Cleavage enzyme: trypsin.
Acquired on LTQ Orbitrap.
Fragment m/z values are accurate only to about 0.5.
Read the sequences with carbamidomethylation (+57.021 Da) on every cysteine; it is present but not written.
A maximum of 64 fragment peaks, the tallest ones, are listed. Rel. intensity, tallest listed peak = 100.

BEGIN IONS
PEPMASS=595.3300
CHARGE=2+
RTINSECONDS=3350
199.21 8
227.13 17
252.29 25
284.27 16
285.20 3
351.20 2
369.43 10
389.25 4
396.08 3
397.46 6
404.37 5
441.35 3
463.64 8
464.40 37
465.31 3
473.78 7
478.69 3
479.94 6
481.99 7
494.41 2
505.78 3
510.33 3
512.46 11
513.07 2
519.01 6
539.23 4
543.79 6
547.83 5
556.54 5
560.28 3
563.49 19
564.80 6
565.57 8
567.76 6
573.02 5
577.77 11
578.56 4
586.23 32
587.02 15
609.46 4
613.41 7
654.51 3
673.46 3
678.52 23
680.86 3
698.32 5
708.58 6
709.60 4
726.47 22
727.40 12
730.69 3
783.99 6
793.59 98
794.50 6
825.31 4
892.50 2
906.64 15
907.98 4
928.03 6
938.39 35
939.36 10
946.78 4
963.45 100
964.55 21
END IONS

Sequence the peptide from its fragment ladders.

Precursor: m/z 595.3300; charge: 2+; neutral mass: 1188.645 Da.

Series: y; read from: C-terminus; start: water plus a proton (19.018):
y ion 252.29: +233.27 = a gap, not read here
y ion 464.40: +212.11 = possibly D + P, or L/I + V (order not shown)
y ion 563.49: +99.09 = V
y ion 678.52: +115.03 = D
y ion 793.59: +115.07 = D
y ion 906.64: +113.05 = L/I
y ion 963.45: +56.81 = G
Subtracting the last y ion from MH+: 226.20 = possibly E + P, or L/I + L/I (order not shown)

Series: b; read from: N-terminus; start: a proton (1.007):
b2 227.13: +226.12 = possibly E + P, or L/I + L/I (order not shown)
b3 284.27: +57.14 = G
b5 512.46: +228.19 = possibly D + L/I, or E + V, or M + P, or N + N (order not shown)
b7 726.47: +214.01 = possibly D + V, or L/I + T (order not shown)
b9 938.39: +211.92 = possibly D + P, or L/I + V (order not shown)
MH+ - H2O - last b ion: 233.25 = a gap, not read here

These steps get as far as (226.12 Da)GLDDV(211.92 Da)(233.27 Da), leaving the gaps open. Each L may be isoleucine.

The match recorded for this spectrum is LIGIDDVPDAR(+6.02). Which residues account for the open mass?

Gap 226.12 -> LI (226.168)
Gap 211.92 -> PD (212.080)
Gap 233.27 -> AR(+6.02) (233.158)
Whole peptide: calculated 1188.645 Da, measured 1188.645.

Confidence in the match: high, 99%
Assigned peaks: 963.45: y9, 793.59: y7, 464.40: y4, 938.39: b9, 586.23: p-H2O^2+, 252.29: y2, 678.52: y6, 726.47: b7, 964.55: y9 M+1, 563.49: y5, 227.13: b2, 284.27: b3, 906.64: y8, 727.40: b7 M+1, 512.46: b5, 939.36: b9 M+1, 369.43: a4, 199.21: a2, 708.58: b7-H2O, 794.50: y7 M+1, 609.46: b6-H2O, 465.31: y4 M+1, 494.41: b5-H2O